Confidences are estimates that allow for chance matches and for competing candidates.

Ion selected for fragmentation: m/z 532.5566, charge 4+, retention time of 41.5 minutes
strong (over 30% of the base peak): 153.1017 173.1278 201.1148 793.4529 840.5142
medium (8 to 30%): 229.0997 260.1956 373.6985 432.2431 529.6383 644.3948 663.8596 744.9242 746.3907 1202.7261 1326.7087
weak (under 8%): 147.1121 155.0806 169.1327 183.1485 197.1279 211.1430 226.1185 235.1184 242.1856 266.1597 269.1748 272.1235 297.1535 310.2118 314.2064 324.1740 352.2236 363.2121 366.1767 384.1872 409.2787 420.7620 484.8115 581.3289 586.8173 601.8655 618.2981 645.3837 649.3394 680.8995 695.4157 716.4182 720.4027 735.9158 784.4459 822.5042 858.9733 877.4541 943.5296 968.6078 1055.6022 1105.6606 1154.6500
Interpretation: SLLPMPGAASPHKPVLVGDLK
Certainty: confident, 99%
Elemental formula: C97H163N25O26S
Monoisotopic mass: 2126.1922 Da
Precursor error: +2.4 ppm
Explained intensity: 67%
Bonds covered: 16 of 20
Order not fixed by the main ion series: S1-L3, P14-V15, G18-D19
Peak identities: 147.1121 (y1), 155.0806 (int. PG), 169.1327 (int. PV-CO), 173.1278 (a2), 183.1485 (int. LP-CO), 197.1279 (int. PV), 211.1430 (int. LP), 226.1185 (int. PGA), 229.0997 (int. PM), 235.1184 (int. PH), 242.1856 (y2-H2O), 260.1956 (y2), 266.1597 (y5++), 272.1235 (int. VGD), 297.1535 (int. PGAA), 310.2118 (int. PVL), 314.2064 (b3), 363.2121 (int. PHK), 384.1872 (int. PGAAS), 409.2787 (int. PVLV), 420.7620 (y8++), 432.2431 (y4), 484.8115 (y9++), 581.3289 (int. PVLVGD), 601.8655 (y11++), 644.3948 (y6), 645.3837 (y12++), 680.8995 (y13++), 716.4182 (y14++), 735.9158 (y15-H2O++), 744.9242 (y15++), 784.4459 (y16-H2O++), 793.4529 (y16++), 822.5042 (y8-H2O), 840.5142 (y8), 858.9733 (y17++), 968.6078 (y9), 1105.6606 (y10), 1202.7261 (y11)

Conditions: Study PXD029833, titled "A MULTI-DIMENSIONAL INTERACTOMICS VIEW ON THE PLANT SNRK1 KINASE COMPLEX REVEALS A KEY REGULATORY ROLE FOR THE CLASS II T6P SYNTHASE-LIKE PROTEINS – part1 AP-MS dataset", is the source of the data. The sample derives from Arabidopsis thaliana. Protein cleavage by trypsin.